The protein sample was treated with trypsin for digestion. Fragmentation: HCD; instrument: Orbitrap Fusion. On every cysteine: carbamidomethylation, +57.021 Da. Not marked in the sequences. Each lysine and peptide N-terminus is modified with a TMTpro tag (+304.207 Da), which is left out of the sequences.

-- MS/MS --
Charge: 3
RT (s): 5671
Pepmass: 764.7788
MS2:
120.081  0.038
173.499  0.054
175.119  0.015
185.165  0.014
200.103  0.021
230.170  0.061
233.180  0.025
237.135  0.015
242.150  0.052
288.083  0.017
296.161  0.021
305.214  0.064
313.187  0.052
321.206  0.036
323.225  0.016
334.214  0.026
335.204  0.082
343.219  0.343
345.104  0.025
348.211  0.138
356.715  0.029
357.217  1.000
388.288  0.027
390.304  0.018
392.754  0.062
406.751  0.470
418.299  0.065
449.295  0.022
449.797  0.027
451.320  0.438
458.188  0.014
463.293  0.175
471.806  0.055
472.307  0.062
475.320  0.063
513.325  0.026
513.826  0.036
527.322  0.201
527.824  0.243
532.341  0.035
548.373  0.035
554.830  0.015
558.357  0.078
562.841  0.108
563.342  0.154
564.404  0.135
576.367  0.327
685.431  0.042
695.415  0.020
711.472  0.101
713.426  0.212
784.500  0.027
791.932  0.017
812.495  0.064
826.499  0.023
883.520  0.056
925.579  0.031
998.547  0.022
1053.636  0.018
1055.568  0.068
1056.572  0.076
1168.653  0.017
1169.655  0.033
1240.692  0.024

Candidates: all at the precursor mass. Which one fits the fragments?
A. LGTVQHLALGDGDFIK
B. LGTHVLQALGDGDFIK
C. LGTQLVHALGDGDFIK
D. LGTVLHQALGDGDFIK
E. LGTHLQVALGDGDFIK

B
Series b and y, matched ions: 14 for A, 20 for B, 14 for C, 16 for D and 16 for E.

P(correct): 0.99
Annotation:
451.32 y_1
564.40 y_2
711.47 y_3
826.50 y_4
883.52 y_5
998.55 y_6
1055.57 y_7
1168.65 y_8
418.30 b_1
475.32 b_2
576.37 b_3
713.43 b_4
357.22 b_4^2
812.50 b_5
406.75 b_5^2
925.58 b_6
463.29 b_6^2
1053.64 b_7
527.32 b_7^2
562.84 b_8^2
558.36 b_3-H2O
695.42 b_4-H2O
348.21 b_4-H2O^2
390.30 a_1
548.37 a_3
685.43 a_4
784.50 a_5
200.10 internal QA
237.14 internal HV
242.15 internal LQ
288.08 internal DGD
313.19 internal LQA
345.10 internal GDGD
120.08 Imm-F
305.21 cleaved tag
527.82 b_7^2 M+1
1056.57 y_7 M+1